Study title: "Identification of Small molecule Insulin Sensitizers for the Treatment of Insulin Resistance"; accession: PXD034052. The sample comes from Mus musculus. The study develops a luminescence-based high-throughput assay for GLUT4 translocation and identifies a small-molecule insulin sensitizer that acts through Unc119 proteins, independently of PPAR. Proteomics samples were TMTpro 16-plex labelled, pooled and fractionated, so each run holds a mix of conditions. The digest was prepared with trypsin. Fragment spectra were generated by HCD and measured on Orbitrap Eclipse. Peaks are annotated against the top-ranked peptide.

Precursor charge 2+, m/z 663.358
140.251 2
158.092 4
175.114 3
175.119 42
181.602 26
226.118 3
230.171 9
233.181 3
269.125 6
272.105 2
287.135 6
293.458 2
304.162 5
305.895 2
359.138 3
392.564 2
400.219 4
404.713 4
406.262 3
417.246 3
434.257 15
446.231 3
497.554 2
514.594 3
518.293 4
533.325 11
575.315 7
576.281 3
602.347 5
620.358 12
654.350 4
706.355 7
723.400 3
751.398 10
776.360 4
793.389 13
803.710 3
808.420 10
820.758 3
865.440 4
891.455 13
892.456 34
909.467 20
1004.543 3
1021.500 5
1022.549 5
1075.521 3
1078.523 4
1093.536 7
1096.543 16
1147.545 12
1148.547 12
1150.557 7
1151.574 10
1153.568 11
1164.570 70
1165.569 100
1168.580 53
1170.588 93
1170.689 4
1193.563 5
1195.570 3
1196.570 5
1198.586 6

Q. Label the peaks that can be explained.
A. 175.119 y1 +R | 304.162 y2 +E | 417.246 y3 +I | 518.293 y4 +T | 575.315 y5 +G | 706.355 y6 +M | 793.389 y7 +S | 892.456 y8 +V | 434.257 b1 +[+304.2071]-E | 533.325 b2 +V | 620.358 b3 +S | 751.398 b4 +M | 808.420 b5 +G | 909.467 b6 +T | 1022.549 b7 +I | 158.092 y1-NH3 | 287.135 y2-NH3 | 400.219 y3-NH3 | 776.360 y7-NH3 | 602.347 b3-H2O | 891.455 b6-H2O | 1004.543 b7-H2O | 406.262 a1 | 723.400 a4 | 654.350 precursor-H2O++

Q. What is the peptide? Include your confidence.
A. [+304.2071]-EVSMGTIER [0.99]

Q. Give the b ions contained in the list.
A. b1, b2, b3, b4, b5, b6 and b7.

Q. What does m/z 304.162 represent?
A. The peak at m/z 304.162 comes from y2, that is, the last 2 residues (ER), charge 1+.

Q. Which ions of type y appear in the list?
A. y1, y2, y3, y4, y5, y6, y7 and y8.